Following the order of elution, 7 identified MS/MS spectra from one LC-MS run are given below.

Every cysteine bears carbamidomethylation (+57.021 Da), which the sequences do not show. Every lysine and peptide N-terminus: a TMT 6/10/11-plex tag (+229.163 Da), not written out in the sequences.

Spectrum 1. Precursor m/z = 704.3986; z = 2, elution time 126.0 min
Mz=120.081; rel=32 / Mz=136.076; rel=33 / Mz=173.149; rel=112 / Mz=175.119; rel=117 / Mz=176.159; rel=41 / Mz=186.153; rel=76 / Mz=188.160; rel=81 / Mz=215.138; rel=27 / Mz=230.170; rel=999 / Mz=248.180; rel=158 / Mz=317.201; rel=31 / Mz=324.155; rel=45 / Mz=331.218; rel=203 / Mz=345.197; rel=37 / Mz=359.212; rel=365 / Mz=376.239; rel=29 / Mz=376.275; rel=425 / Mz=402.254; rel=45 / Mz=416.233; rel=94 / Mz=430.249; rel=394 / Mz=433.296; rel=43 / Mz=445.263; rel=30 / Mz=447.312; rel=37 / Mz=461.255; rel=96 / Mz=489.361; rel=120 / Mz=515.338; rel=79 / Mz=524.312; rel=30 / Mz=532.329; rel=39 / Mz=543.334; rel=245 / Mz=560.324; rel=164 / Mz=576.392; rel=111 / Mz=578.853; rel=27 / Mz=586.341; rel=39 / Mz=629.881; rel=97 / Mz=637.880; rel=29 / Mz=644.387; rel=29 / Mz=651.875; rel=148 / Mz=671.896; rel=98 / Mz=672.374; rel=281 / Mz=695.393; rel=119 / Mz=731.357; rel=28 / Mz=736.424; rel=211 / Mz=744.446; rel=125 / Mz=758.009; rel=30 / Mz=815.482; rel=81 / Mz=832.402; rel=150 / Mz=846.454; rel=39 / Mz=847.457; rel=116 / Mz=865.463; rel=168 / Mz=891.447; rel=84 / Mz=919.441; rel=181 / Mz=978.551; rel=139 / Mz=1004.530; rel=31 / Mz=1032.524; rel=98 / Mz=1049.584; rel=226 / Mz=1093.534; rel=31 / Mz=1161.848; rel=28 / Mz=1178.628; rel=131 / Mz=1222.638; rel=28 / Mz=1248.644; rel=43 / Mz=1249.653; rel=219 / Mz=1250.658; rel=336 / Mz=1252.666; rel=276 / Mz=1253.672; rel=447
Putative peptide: EALECSLK (0.99)
Molecular formula: C55[13C]8H108N12[15N]2O19S
Bond coverage: 7 of 7
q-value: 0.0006
Fragment matches: 230.170: tag ion, 376.275: y1, 430.249: b2, 359.212: b1, 672.374: b4, 543.334: b3, 1049.584: y7, 736.424: y4, 331.218: a1, 919.441: b6, 865.463: y5, 832.402: b5, 978.551: y6, 489.361: y2, 695.393: prec-18^2, 847.457: y5-18, 576.392: y3, 1032.524: b7, 891.447: a6, 515.338: a3, 402.254: a2, 1004.530: a7

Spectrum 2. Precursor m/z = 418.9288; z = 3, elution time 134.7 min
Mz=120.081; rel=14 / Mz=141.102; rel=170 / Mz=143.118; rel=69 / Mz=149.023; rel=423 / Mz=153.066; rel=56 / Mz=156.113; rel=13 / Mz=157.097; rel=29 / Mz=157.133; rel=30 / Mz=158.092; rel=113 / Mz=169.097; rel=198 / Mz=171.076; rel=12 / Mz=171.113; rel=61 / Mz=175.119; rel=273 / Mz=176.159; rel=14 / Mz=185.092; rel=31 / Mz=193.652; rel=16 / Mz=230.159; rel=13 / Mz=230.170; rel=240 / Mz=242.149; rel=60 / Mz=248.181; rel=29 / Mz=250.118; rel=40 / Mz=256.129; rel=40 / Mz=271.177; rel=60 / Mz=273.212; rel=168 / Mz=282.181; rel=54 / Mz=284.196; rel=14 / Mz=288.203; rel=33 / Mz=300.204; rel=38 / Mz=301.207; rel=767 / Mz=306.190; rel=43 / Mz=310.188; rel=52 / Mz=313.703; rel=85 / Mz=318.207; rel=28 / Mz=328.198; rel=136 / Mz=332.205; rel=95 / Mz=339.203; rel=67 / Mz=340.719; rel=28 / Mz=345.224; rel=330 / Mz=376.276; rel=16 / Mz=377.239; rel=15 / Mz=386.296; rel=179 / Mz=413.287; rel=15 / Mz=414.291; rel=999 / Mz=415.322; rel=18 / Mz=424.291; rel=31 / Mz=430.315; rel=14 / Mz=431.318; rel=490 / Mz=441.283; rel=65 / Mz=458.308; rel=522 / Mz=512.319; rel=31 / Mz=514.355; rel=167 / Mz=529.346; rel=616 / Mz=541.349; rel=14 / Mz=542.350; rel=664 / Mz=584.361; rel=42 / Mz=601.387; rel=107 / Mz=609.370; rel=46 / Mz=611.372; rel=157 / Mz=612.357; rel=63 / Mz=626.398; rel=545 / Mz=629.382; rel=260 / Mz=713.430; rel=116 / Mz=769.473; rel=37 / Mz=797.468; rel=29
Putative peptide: ALQSPALGLR (0.99)
Molecular formula: C53[13C]4H100N15[15N]O15
Bond coverage: 9 of 9
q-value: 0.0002
Fragment matches: 414.291: b2, 301.207: b1, 542.350: b3, 529.346: y5, 626.398: y6, 458.308: y4, 345.224: y3, 175.119: y1, 629.382: b4, 230.170: tag ion, 169.097: internal PA, 386.296: a2, 141.102: internal PA-28, 273.212: a1, 514.355: a3, 611.372: b4-18, 328.198: y3-17, 713.430: y7, 158.092: y1-17, 601.387: a4, 313.703: y6^2, 143.118: internal LG-28, 339.203: internal PALG, 441.283: y4-17, 612.357: b4-17, 171.113: internal LG, 271.177: y2-17, 242.149: internal LQ, 282.181: internal PAL, 609.370: y6-17, 256.129: internal SPA, 769.473: a6, 288.203: y2, 185.092: internal SP, 512.319: y5-17, 797.468: b6, 157.097: internal SP-28, 284.196: internal LGL

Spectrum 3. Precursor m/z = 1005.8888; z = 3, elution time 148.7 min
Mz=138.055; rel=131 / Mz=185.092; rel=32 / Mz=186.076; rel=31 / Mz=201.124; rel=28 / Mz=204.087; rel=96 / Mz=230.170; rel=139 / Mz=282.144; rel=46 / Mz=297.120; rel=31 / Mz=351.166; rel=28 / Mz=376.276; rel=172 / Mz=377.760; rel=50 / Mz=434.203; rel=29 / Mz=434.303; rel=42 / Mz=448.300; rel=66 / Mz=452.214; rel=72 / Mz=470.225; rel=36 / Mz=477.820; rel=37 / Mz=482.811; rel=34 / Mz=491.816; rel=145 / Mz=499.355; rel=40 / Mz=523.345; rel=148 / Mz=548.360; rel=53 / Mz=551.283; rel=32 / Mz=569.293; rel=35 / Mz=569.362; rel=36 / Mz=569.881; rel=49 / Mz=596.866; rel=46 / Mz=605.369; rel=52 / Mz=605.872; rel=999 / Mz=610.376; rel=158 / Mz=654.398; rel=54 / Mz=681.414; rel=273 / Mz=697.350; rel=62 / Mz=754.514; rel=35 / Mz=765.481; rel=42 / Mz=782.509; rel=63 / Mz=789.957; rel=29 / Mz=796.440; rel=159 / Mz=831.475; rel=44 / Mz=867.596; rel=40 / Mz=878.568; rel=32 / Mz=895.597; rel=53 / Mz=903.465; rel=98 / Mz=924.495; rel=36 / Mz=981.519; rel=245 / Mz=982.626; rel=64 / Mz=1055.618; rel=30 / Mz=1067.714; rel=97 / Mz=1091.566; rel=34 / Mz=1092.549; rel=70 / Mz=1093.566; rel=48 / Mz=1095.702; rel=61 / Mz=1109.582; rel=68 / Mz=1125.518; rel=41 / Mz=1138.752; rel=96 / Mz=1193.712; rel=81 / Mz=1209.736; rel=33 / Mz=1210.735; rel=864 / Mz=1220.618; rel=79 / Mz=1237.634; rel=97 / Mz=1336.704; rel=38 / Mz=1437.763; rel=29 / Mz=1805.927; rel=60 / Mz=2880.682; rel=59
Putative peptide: LRSPVISIDPPSSTVQQGQDASFK (0.99)
Molecular formula: C127[13C]8H221N33[15N]2O42
Bond coverage: 18 of 23
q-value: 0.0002
Fragment matches: 605.872: b9^2, 1210.735: b9, 681.414: y4, 981.519: y7, 376.276: y1, 796.440: y5, 610.376: y3, 523.345: y2, 491.816: b7^2, 230.170: tag ion, 903.465: y15^2, 1067.714: a8, 1237.634: y9, 1193.712: b9-17, 1220.618: y9-17, 1092.549: y8-17, 1109.582: y8, 448.300: b6^2, 982.626: b7, 782.509: b5, 1095.702: b8, 1805.927: y15, 654.398: b10^2, 895.597: b6, 548.360: b8^2, 282.144: internal PPS, 596.866: b9-18^2, 831.475: b14-18^2, 765.481: b5-17, 867.596: a6, 499.355: b2, 1336.704: y10, 470.225: internal PPSST, 569.362: b3-17, 924.495: y6, 754.514: a5, 569.293: internal PPSSTV, 482.811: b7-18^2, 1091.566: y8-18, 185.092: internal SP, 878.568: b6-17, 789.957: b13^2, 1437.763: y11, 201.124: internal IS

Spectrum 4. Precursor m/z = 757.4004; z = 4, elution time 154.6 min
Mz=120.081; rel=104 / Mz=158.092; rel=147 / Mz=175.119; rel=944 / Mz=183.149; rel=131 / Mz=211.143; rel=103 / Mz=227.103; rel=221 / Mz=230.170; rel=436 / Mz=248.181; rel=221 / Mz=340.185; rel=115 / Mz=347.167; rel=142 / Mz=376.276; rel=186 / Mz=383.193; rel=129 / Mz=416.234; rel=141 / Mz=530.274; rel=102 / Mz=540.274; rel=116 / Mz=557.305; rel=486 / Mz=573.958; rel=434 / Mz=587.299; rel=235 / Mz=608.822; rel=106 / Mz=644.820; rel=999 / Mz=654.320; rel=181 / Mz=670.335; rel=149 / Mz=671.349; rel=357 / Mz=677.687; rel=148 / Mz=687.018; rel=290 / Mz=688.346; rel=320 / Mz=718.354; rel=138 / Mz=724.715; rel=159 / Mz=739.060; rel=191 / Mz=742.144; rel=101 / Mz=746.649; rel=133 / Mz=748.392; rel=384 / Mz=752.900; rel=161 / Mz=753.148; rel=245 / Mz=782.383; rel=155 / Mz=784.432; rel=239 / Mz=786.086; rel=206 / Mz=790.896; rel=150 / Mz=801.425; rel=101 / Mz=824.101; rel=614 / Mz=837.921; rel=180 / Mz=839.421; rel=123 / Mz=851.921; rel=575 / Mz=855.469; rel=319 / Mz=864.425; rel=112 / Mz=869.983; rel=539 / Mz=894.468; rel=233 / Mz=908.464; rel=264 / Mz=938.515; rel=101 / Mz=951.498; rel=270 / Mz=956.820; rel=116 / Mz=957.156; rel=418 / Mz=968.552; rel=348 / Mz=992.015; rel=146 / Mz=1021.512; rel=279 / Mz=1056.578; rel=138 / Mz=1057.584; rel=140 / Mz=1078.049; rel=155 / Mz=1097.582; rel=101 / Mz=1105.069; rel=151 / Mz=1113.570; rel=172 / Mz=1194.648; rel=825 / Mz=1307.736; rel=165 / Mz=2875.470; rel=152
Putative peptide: GENGTLSREDFQRIPELAINPLGDR (0.99)
Molecular formula: C127[13C]4H213N38[15N]O43
Bond coverage: 18 of 24
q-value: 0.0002
Fragment matches: 644.820: b10^2, 175.119: y1, 1194.648: y11, 824.101: b20^3, 851.921: b13-17^2, 869.983: y15^2, 557.305: y5, 230.170: tag ion, 573.958: b13^3, 748.392: b18^3, 671.349: y6, 968.552: y9, 688.346: b5, 855.469: y8, 687.018: b16^3, 1021.512: b16-17^2, 951.498: b24^3, 908.464: b14-17^2, 753.148: prec-17^4, 784.432: y7, 587.299: b4, 227.103: internal PE, 786.086: b19^3, 654.320: y6-17, 1307.736: y12, 752.900: prec-18^4, 724.715: b17^3, 782.383: b12^2, 1078.049: b17-17^2, 1105.069: y19-17^2, 670.335: b5-18, 158.092: y1-17, 992.015: y17^2, 347.167: y3, 416.234: b2, 718.354: b11^2, 183.149: internal IP-28, 383.193: internal PLGD, 540.274: y5-17, 340.185: internal IPE, 120.081: imm F, 211.143: internal IP, 530.274: b3, 801.425: b6

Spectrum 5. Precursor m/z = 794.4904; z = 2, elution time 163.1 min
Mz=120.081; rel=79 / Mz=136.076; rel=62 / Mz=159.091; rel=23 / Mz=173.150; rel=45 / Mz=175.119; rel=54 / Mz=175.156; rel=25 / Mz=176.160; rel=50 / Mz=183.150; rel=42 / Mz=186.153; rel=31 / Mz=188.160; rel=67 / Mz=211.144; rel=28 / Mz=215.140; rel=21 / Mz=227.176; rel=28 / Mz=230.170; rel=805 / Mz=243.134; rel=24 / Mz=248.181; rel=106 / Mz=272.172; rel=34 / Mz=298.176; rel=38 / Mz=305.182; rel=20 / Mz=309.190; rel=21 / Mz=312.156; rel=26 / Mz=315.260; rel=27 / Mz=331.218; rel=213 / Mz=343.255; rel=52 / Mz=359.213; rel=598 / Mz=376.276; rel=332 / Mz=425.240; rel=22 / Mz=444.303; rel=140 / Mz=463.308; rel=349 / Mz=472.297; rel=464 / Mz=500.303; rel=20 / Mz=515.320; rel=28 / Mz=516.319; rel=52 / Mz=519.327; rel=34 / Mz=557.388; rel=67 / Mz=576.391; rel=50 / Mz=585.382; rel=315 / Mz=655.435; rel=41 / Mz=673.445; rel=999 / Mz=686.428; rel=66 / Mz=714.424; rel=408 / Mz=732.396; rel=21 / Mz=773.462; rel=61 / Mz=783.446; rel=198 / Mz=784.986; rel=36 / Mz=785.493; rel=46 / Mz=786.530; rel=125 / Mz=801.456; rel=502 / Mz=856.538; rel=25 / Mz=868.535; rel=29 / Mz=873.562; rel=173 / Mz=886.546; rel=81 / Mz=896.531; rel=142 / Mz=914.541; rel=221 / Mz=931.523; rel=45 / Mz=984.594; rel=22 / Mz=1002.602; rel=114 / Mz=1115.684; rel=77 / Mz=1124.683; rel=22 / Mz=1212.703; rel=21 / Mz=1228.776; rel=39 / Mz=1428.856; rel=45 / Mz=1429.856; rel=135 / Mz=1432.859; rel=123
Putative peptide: ELLESLPLSK at M+1 (0.90)
Molecular formula: C67[13C]8H129N13[15N]2O21
Bond coverage: 9 of 9
Fragment matches: 673.445: y4, 230.170: tag ion, 359.213: b1, 801.456: b5, 472.297: b2, 714.424: b4, 463.308: y2, 376.276: y1, 585.382: b3, 914.541: b6, 331.218: a1, 783.446: b5-18, 873.562: y6, 896.531: b6-18, 444.303: a2, 786.530: y5, 1002.602: y7, 886.546: a6, 1115.684: y8, 557.388: a3, 686.428: a4, 773.462: a5, 576.391: y3, 785.493: prec-18^2 M+1, 183.150: internal LP-28, 655.435: y4-18, 1228.776: y9, 298.176: internal SLP, 784.986: prec-18^2, 211.144: internal LP, 227.176: internal LL, 856.538: y6-17, 243.134: internal LE, 1124.683: b8, 984.594: y7-18, 215.140: internal LE-28

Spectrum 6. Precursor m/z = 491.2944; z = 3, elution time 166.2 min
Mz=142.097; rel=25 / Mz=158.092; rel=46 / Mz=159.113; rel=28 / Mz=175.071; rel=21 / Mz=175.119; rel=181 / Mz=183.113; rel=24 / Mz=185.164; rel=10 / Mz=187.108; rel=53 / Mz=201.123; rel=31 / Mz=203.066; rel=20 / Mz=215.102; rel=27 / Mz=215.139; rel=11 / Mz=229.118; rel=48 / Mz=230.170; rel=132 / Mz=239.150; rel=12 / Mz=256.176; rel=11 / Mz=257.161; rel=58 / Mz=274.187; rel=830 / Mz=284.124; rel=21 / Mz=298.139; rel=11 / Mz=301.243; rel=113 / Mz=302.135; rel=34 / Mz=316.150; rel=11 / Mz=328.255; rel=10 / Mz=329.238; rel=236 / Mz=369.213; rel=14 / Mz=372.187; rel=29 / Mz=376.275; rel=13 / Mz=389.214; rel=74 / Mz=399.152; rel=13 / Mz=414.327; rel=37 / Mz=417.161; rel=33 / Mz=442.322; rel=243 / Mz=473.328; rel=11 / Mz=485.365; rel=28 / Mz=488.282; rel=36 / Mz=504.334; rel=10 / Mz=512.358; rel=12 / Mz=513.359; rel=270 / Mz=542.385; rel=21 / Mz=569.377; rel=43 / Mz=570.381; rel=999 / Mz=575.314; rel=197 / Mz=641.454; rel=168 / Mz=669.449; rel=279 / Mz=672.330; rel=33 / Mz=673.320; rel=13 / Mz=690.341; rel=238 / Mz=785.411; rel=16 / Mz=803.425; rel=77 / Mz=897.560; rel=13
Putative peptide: VLAGVLDSVDVR (0.99)
Molecular formula: C62[13C]4H115N16[15N]O20
Bond coverage: 11 of 11
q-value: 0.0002
Fragment matches: 570.381: b4, 274.187: y2, 669.449: b5, 513.359: b3, 442.322: b2, 690.341: y6, 329.238: b1, 575.314: y5, 175.119: y1, 641.454: a5, 230.170: tag ion, 301.243: a1, 803.425: y7, 389.214: y3, 257.161: y2-17, 187.108: internal SV, 229.118: internal LD, 158.092: y1-17, 414.327: a2, 488.282: y4, 302.135: internal DSV, 672.330: y6-18, 417.161: internal DSVD, 201.123: internal LD-28, 372.187: y3-17, 485.365: a3, 159.113: internal SV-28, 215.102: internal VD, 542.385: a4, 175.071: internal DS-28, 284.124: internal DSV-18, 203.066: internal DS, 785.411: y7-18, 673.320: y6-17, 897.560: b7, 256.176: y2-18, 316.150: internal LDS, 298.139: internal LDS-18

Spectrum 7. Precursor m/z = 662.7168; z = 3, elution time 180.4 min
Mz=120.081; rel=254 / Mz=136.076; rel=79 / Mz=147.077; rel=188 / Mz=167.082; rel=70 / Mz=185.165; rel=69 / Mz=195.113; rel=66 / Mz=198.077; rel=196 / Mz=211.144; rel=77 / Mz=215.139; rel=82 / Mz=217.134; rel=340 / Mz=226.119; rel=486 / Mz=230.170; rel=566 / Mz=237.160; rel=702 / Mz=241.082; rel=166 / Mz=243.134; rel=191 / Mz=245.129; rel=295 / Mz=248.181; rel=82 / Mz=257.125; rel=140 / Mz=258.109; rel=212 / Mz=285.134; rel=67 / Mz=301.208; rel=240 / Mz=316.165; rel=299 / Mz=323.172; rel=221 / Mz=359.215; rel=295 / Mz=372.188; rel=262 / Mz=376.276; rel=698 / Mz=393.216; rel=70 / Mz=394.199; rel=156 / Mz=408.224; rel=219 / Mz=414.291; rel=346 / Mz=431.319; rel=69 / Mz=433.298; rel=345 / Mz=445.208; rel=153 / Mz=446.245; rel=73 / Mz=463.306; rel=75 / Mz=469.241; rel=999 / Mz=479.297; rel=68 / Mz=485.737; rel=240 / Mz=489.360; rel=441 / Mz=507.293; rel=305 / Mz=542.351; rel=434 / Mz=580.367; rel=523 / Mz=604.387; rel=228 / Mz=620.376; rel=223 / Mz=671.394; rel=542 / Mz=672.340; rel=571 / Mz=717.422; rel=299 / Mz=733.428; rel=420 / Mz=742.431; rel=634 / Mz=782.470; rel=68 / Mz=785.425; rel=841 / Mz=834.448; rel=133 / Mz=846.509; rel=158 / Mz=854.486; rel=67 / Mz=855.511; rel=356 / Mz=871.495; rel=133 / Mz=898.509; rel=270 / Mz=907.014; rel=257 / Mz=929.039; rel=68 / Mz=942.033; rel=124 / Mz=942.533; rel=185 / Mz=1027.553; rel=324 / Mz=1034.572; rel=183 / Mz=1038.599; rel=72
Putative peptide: ESPELLELIEDLK (0.99)
Molecular formula: C84[13C]8H154N16[15N]2O29
Bond coverage: 11 of 12
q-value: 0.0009
Fragment matches: 785.425: b5, 376.276: y1, 672.340: b4, 230.170: tag ion, 489.360: y2, 733.428: y4, 1027.553: b7, 359.215: b1, 898.509: b6, 604.387: y3, 846.509: y5, 446.245: b2

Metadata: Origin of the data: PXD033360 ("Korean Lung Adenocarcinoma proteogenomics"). This sample is of Homo sapiens origin. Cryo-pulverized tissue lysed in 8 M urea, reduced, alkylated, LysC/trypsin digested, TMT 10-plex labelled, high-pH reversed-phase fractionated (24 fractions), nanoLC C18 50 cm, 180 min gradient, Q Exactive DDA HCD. Sample details: material: lung tissue; clinical group: never-smoker lung adenocarcinoma without EGFR or ALK alteration; extract: tryptic peptides, high-pH reversed-phase fraction, global proteome; fraction: 10. Protease used: trypsin. Fragmentation by HCD; spectra measured on Q Exactive.